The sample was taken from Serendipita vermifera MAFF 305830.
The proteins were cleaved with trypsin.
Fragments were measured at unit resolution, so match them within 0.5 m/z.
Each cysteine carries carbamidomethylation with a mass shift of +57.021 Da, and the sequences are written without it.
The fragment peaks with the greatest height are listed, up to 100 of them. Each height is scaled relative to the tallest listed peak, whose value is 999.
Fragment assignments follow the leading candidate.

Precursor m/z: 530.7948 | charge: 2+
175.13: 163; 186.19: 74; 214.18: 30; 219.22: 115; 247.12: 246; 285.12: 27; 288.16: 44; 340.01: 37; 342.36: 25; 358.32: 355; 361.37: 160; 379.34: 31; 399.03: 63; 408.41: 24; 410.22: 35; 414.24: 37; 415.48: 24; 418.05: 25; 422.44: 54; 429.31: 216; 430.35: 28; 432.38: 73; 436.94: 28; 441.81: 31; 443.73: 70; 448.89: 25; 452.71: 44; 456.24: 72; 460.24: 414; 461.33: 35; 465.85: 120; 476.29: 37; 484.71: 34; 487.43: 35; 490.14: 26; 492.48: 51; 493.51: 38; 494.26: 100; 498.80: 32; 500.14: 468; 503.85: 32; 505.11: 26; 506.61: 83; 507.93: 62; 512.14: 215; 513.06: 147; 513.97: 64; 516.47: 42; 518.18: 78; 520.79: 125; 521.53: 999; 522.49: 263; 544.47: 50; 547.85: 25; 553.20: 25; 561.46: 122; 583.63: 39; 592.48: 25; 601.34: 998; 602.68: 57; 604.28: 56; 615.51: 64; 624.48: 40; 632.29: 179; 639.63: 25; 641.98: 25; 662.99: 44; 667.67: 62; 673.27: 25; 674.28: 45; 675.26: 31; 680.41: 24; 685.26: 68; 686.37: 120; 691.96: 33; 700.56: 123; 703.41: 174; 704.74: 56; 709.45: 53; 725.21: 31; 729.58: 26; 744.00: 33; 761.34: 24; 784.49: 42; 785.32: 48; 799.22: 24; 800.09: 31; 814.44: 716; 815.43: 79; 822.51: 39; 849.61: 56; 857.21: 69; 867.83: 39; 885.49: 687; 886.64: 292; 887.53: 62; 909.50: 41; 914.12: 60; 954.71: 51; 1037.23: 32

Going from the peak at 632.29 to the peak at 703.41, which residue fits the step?
The gap equals 71.12 and corresponds to alanine (A), which has a residue mass of 71.04.

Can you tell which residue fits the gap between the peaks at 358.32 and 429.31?
Observed difference: 70.99. Matching residue: alanine (A). Residue mass: 71.04.

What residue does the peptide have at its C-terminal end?
K, lysine.

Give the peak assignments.
y(4) at 358.32, y(5) +A at 429.31, y(6) +A at 500.14, y(7) +T at 601.34, y(8) +V at 700.56, y(9) +N at 814.44, b(2) +FV at 247.12, b(3) +N at 361.37, b(4) +V at 460.24, b(5) +T at 561.46, b(6) +A at 632.29, b(7) +A at 703.41, y(2)-H2O at 186.19, b(7)-NH3 at 686.37, a(2) at 219.22, p-H2O^2 at 521.53, y(5) iso1 at 430.35, b(4) iso1 at 461.33, y(9) iso1 at 815.43

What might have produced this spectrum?
FVNVTAAPGGK (99%)

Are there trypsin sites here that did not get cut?
None.

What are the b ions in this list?
b2, b3, b4, b5, b6 and b7.